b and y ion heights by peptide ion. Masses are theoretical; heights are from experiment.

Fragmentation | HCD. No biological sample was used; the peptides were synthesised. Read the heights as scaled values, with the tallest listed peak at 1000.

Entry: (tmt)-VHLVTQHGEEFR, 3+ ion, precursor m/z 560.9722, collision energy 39
- 175.119[170] y1
- 233.652[170] b2++
- 290.194[220] b3++
- 322.187[280] y2
- 329.239[220] b1
- 339.729[70] b4++
- 387.680[190] y6++
- 390.252[40] b5++
- 451.230[60] y3
- 466.298[1000] b2
- 502.233[20] y8++
- 551.322[30] b8++
- 579.382[470] b3
- 580.273[70] y4
- 637.294[510] y5
- 678.450[150] b4
- 680.365[20] b10++
- 774.353[320] y6
- 779.498[70] b5
- 902.411[70] y7
- 907.556[50] b6
- 1003.459[140] y8
- 1102.528[50] y9

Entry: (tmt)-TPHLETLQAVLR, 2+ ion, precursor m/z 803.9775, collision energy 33
- 175.119[220] y1
- 288.203[40] y2
- 331.218[1000] b1
- 387.271[20] y3
- 454.756[50] b6++
- 458.309[20] y4
- 511.298[20] b7++
- 565.330[110] b3
- 575.327[190] b8++
- 586.367[40] y5
- 590.346[150] y10++
- 610.845[260] b9++
- 638.872[310] y11++
- 660.380[80] b10++
- 678.414[50] b4
- 699.451[40] y6
- 800.499[190] y7
- 807.456[70] b5
- 908.504[20] b6
- 929.541[200] y8
- 1021.588[40] b7
- 1042.625[200] y9
- 1149.646[30] b8
- 1179.684[50] y10
- 1220.684[30] b9
- 1276.737[690] y11
- 1319.752[30] b10

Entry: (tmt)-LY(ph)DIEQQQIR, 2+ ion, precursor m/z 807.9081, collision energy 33
- 175.119[580] y1
- 288.203[120] y2
- 343.254[340] b1
- 416.262[140] y3
- 544.320[160] y4
- 586.284[160] b2
- 672.379[440] y5
- 701.311[1000] b3
- 801.421[160] y6
- 814.395[360] b4
- 914.505[660] y7
- 943.438[580] b5
- 1029.532[110] y8
- 1071.496[260] b6
- 1199.555[210] b7
- 1272.562[220] y9
- 1327.613[110] b8

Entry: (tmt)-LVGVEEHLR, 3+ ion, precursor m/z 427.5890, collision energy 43
- 175.119[450] y1
- 213.135[140] y3++
- 288.203[320] y2
- 343.254[850] b1
- 425.262[250] y3
- 442.323[440] b2
- 499.344[1000] b3
- 554.305[160] y4
- 598.413[120] b4
- 683.347[140] y5
- 727.455[50] b5
- 839.437[20] y7
- 938.505[10] y8

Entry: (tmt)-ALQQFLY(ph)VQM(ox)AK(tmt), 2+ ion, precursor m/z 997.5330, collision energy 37
- 301.207[1000] b1
- 376.276[650] y1
- 414.291[740] b2
- 447.313[570] y2
- 542.350[740] b3
- 594.348[80] y3
- 670.409[760] b4
- 722.407[80] y4
- 817.477[580] b5
- 821.475[60] y5
- 930.561[480] b6
- 1173.591[240] b7
- 1272.659[150] b8
- 1400.718[70] b9

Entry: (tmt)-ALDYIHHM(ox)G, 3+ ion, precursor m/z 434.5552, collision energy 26
- 223.075[80] y2
- 249.100[90] y4++
- 301.207[80] b1
- 305.642[30] y5++
- 360.134[170] y3
- 387.174[110] y6++
- 414.291[130] b2
- 471.766[70] b6++
- 497.193[330] y4
- 529.318[1000] b3
- 540.295[110] b7++
- 610.277[100] y5
- 692.382[680] b4
- 773.340[20] y6
- 805.466[140] b5
- 942.525[170] b6

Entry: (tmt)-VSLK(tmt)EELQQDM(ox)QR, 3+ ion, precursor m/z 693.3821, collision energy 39
- 175.119[538] y1
- 303.178[204] y2
- 329.239[430] b1
- 416.271[247] b2
- 443.810[237] b4++
- 450.213[269] y3
- 508.331[333] b5++
- 529.355[108] b3
- 565.240[21] y4
- 572.853[893] b6++
- 629.395[602] b7++
- 757.453[183] b9++
- 814.967[1000] b10++
- 821.357[21] y6
- 875.454[54] y12++
- 888.484[32] b11++
- 934.441[54] y7
- 952.514[54] b12++

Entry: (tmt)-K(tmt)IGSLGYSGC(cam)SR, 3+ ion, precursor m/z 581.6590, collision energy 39
- 175.119[610] y1
- 262.151[130] y2
- 294.218[550] b1++
- 350.760[200] b2++
- 379.270[310] b3++
- 422.182[40] y3
- 422.786[610] b4++
- 479.203[120] y4
- 479.328[320] b5++
- 507.839[1000] b6++
- 566.235[330] y5
- 587.428[110] b1
- 589.371[610] b7++
- 632.887[340] b8++
- 661.398[350] b9++
- 729.298[140] y6
- 741.413[150] b10++
- 784.929[170] b11++
- 786.320[610] y7
- 844.566[50] b4
- 899.404[190] y8
- 986.436[110] y9
- 1043.458[300] y10
- 1156.542[230] y11